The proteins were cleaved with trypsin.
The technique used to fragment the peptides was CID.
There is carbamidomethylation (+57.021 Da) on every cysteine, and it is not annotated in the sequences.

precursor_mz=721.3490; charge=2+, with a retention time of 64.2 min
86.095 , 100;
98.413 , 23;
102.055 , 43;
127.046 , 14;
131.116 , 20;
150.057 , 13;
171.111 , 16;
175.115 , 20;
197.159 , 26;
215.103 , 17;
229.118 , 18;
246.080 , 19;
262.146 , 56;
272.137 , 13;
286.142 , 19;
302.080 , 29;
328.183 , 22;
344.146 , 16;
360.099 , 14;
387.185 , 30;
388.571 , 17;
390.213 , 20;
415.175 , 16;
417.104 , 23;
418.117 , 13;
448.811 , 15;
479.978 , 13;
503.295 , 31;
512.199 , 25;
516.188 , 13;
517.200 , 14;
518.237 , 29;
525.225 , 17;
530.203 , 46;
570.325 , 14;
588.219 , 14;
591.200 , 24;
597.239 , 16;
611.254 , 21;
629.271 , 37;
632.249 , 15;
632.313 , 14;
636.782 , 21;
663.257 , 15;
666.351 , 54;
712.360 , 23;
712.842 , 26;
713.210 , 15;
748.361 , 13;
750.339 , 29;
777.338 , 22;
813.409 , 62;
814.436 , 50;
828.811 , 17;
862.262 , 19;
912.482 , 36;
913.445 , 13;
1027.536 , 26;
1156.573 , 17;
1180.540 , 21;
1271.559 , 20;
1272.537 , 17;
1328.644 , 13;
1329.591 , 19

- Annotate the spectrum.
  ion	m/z
y(1)	175.115
y(2)	262.146
y(3)	390.213
y(4)	503.295
y(5)	666.351
y(6)	813.409
y(7)	912.482
y(8)	1027.536
y(9)	1156.573
y(10)	1271.559
b(2)	171.111
b(3)	286.142
b(4)	415.175
b(5)	530.203
b(6)	629.271
b(10)	1180.540
b(5)-H2O	512.199
b(6)-H2O	611.254
a(4)	387.185
precursor-H2O++	712.360
precursor-NH3++	712.842
internal DED	360.099
immonium L/I	86.095
immonium E	102.055

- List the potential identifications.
  IGDEDVFYLQSR, 99%

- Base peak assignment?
  m/z 86.095 is due to immonium L/I, that is, the immonium ion of leucine or isoleucine.

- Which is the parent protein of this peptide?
  ABC-type transport system involved in Fe-S cluster assembly, permease protein I (sufB, I3R2U0), residues 421 to 432.

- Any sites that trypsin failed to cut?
  The peptide contains none.

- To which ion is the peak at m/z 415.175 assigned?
  m/z 415.175 is identified as b(4), representing the first 4 residues (IGDE), charge 1+.